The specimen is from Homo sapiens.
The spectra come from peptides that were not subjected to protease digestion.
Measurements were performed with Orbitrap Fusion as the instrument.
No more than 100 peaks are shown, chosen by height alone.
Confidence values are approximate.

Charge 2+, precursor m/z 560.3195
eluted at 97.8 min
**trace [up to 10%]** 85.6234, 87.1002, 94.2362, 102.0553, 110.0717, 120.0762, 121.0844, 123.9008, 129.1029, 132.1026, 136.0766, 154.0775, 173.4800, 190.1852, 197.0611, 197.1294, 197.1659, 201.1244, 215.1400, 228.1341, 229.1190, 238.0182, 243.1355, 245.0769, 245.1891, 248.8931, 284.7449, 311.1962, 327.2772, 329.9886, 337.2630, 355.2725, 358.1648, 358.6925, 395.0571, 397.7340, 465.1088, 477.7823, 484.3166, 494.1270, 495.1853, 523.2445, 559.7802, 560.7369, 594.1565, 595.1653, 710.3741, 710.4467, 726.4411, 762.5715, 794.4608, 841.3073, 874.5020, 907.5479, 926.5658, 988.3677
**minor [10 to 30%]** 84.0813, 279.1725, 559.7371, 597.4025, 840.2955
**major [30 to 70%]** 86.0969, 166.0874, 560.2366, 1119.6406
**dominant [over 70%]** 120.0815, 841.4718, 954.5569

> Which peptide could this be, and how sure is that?
#1 KILEIEDLF | very high

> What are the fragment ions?
166.09: y1+, 279.17: y2+, 523.24: y4+, 355.27: b3+, 484.32: b4+, 597.40: b5+, 726.44: b6+, 841.47: b7+, 954.56: b8+, 477.78: b8++, 337.26: b3-H2O+, 327.28: a3+, 926.57: a8+, 1119.64: precursor+, 201.12: internal DL-CO, 215.14: internal LE-CO, 229.12: internal DL, 243.14: internal LE, 245.08: internal ED, 358.16: internal IED, 84.08: K-NH3 immonium, 86.10: L/I immonium, 102.06: E immonium, 120.08: F immonium, 87.10: L/I immonium M+1, 121.08: F immonium M+1

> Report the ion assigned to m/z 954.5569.
The peak at m/z 954.5569 belongs to b8+, i.e. the first 8 residues (KILEIEDL), charge 1+.